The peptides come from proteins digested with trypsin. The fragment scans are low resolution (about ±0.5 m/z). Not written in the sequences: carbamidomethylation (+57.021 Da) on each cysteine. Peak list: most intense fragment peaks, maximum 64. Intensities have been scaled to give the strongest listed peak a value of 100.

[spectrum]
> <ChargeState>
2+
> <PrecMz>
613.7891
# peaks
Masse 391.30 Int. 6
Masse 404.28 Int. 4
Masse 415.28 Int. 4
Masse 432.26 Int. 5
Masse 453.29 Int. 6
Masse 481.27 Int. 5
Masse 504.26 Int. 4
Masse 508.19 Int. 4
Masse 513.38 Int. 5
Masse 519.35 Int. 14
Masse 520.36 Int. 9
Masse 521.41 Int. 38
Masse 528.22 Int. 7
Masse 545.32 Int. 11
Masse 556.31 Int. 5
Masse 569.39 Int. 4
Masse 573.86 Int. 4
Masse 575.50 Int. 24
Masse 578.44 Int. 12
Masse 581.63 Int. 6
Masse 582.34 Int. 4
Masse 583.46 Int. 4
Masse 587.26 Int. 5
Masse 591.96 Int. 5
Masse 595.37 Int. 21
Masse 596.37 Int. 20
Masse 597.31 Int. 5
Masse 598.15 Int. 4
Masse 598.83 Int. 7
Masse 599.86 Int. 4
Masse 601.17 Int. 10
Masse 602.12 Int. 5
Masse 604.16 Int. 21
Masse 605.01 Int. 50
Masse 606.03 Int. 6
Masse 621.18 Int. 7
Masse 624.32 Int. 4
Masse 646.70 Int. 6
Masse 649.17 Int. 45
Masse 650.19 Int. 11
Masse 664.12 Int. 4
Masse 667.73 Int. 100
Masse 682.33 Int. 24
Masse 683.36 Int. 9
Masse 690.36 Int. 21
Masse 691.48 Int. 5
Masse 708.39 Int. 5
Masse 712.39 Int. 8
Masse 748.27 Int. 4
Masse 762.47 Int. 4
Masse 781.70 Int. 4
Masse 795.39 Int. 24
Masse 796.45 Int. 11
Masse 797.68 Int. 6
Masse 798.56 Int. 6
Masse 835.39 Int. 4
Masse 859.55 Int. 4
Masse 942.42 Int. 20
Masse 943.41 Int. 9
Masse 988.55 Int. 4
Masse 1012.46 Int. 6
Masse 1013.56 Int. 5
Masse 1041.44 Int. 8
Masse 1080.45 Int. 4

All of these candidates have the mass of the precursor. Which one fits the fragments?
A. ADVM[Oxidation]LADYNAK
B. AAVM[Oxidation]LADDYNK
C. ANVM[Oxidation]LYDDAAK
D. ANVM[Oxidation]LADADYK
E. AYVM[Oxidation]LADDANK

C, namely ANVM[Oxidation]LYDDAAK. The b and y ions that match come to 3 for A, 2 for B, 12 for C, 9 for D and 3 for E.

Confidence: near certain, 99%
What each peak is: {"432.26": "b4", "519.35": "y5", "521.41": "y9++", "528.22": "b5-NH3", "545.32": "b5", "578.44": "y10++", "605.01": "parent-H2O++", "682.33": "y6", "683.36": "y6 isotope", "690.36": "b6-H2O", "691.48": "b6-H2O isotope", "708.39": "b6", "795.39": "y7", "796.45": "y7 isotope", "942.42": "y8", "943.41": "y8 isotope", "1041.44": "y9", "1080.45": "b10"}